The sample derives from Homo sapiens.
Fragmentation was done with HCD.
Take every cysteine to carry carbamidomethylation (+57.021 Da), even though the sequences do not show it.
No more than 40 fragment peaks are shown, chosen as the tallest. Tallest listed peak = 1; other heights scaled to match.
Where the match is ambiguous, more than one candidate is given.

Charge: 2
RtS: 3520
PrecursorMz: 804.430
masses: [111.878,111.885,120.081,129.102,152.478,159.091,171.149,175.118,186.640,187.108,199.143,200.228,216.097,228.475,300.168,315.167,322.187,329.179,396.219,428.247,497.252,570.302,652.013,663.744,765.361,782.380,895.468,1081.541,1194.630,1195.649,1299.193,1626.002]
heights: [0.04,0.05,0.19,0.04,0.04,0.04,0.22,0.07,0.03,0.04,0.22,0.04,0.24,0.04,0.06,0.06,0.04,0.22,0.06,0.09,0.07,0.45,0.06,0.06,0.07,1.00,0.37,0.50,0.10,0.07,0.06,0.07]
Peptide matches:
  VVSQLWIPDTFFR - confident, 99%
Modifications: none; Formula: C78H114N18O19; Share of listed intensity explained: 86%; Bonds covered: 8 of 12; Source protein: Gamma-aminobutyric acid receptor subunit epsilon (GABRE, P78334); Location: 146-158; Stretches of unproven order: S3-Q4, P8-D9, T10-F11
Annotated peaks: 782.380 -> y6+ | 1081.541 -> y8+ | 570.302 -> y4+ | 895.468 -> y7+ | 216.097 -> internal SQ | 329.179 -> internal SQL | 199.143 -> b2+ | 171.149 -> a2+ | 120.081 -> immonium F | 1194.630 -> y9+ | 428.247 -> internal VSQL | 765.361 -> y6-NH3+ | 175.118 -> y1+ | 300.168 -> internal LW | 315.167 -> internal VSQ | 396.219 -> b4-H2O+ | 322.187 -> y2+ | 159.091 -> immonium W | 187.108 -> internal VS